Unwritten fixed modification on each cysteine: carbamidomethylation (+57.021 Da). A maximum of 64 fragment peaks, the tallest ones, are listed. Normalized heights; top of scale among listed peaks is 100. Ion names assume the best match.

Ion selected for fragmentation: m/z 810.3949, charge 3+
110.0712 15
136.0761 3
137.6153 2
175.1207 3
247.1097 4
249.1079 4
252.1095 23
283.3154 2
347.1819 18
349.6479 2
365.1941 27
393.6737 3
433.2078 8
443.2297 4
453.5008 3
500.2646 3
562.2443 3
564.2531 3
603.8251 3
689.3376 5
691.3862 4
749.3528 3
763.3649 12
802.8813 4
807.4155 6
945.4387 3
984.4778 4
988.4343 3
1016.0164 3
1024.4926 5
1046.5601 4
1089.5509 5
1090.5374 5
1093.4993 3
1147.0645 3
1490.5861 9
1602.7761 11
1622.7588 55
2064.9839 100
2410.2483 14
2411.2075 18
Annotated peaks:
ion	m/z
y1	175.12
y4	500.26
y9	1093.50
y13^2	763.36
y14	1622.76
y17^2	984.48
y18	2064.98
y19^2	1089.55
b2	252.11
b3	365.19
b7	807.42
y14-18^2	802.88
y18-17^2	1024.49
b3-18	347.18
b6-17	689.34
internal-PPFT	443.23
H immonium	110.07
Y immonium	136.08
Shortlist:
#1 HNLPPFTPPPHTEDSVYPMPR - 0.90
PTMs: none
Precursor error: -0.2 ppm
Share of listed intensity explained: 72%
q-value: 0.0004
Source protein: Nuclear cap-binding protein subunit 1 (NCBP1, Q09161)
Residues: 266-286
Residues the ladder does not order: H1-N2, P5-T7, P9-T12, E13-Y17, P18-P20

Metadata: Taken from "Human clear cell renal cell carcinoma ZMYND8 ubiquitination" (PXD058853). Source organism: Homo sapiens. Experimental condition: strain: HEK293T; material: cell lysate immunoprecipitate; genotype: overexpression of tagged ZMYND8, ubiquitin and SPOP. The protease used was trypsin. The instrument used was LTQ Orbitrap Elite. These are deconvoluted peaks, so an ion of higher charge, the precursor included, can appear at its 1+ m/z.